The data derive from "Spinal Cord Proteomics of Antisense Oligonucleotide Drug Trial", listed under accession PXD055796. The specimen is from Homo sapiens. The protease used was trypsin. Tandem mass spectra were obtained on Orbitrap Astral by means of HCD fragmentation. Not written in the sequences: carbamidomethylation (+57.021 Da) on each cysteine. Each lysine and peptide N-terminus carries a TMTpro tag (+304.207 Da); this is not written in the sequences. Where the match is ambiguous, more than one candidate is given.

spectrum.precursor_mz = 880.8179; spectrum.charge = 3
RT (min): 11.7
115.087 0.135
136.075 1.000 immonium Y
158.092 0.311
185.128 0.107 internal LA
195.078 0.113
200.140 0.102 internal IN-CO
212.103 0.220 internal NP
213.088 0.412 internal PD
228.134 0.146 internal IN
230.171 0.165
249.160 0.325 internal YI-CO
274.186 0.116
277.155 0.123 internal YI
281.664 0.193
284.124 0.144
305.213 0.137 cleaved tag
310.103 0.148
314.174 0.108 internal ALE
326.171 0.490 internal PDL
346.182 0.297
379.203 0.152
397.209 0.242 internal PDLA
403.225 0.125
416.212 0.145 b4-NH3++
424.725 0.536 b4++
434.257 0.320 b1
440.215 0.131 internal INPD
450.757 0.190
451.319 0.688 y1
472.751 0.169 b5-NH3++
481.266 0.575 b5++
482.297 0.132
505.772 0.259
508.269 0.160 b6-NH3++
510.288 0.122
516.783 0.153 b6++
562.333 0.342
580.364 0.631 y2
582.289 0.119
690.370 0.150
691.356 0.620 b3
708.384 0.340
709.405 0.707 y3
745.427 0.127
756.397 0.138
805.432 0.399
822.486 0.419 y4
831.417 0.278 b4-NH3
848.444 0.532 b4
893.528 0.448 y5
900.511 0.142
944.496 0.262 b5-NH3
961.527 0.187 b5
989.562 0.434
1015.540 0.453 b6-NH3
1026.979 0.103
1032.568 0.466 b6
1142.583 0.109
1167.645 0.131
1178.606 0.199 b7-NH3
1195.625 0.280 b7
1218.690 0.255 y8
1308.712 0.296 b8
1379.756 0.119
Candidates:
1. EQER(cit)LAYINPDLALEEK, 90%
Mods: citrullination on R4; Precursor mass error: +0.6 ppm; Bond coverage: 13 of 16; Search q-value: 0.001; Organism: Homo sapiens